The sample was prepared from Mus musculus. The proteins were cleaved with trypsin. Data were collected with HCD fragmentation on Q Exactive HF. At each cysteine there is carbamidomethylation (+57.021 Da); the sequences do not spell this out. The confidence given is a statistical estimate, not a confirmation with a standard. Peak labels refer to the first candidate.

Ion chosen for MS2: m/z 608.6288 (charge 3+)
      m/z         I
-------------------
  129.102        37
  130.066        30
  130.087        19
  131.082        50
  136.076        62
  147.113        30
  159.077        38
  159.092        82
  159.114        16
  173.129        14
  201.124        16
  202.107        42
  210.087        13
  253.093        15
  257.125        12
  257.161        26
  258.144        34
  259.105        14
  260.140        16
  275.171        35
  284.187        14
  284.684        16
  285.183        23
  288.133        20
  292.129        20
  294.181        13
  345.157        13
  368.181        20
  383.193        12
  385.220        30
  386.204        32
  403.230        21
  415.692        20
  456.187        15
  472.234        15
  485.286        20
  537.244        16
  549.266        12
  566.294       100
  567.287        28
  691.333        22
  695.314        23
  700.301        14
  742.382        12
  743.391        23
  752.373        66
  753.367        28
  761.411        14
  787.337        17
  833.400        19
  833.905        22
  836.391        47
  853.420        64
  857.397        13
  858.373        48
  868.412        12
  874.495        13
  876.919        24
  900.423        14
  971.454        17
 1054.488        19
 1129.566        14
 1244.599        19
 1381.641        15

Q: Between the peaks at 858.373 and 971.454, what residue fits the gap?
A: Taking the difference yields 113.081, in agreement with leucine or isoleucine (L/I), residue mass 113.084.

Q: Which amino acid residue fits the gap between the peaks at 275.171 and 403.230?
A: A difference of 128.059 is observed; it matches glutamine (Q), residue mass 128.059.

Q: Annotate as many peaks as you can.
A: y1 +K (147.113); y2 +Q (275.171); y3 +Q (403.230); y4 +Y (566.294); y5 +W (752.373); y6 +T (853.420); y8 +YL (1129.566); y9 +N[Deamidated] (1244.599); y10 +H (1381.641); y10++ (691.333); y13++ +GNI (833.400); y14++ +S (876.919); b2 +AS (159.077); b7 (695.314); b8 +Y (858.373); b9 +L (971.454); y1-H2O (129.102); y1-NH3 (130.087); y2-H2O (257.161); y2-NH3 (258.144); y3-H2O (385.220); y3-NH3 (386.204); y4-NH3 (549.266); y5-NH3++ (368.181); y6-NH3 (836.391); y14-NH3++ (868.412); b10-H2O (1054.488); a2 (131.082); internal-HN[Deamidated] (253.093); internal-QQ (257.125); internal-SGN (259.105); internal-TW-CO (260.140); internal-TW (288.133); internal-YQ (292.129); imm(Y) (136.076); imm(W) (159.092); y13++ M+1 (833.905)

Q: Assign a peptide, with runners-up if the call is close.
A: ASGNIHN[Deamidated]YLTWYQQK (98%)

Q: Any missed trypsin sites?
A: It has none.

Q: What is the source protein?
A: LC protein (LC, A0A0C6EL31), residues 45 to 59.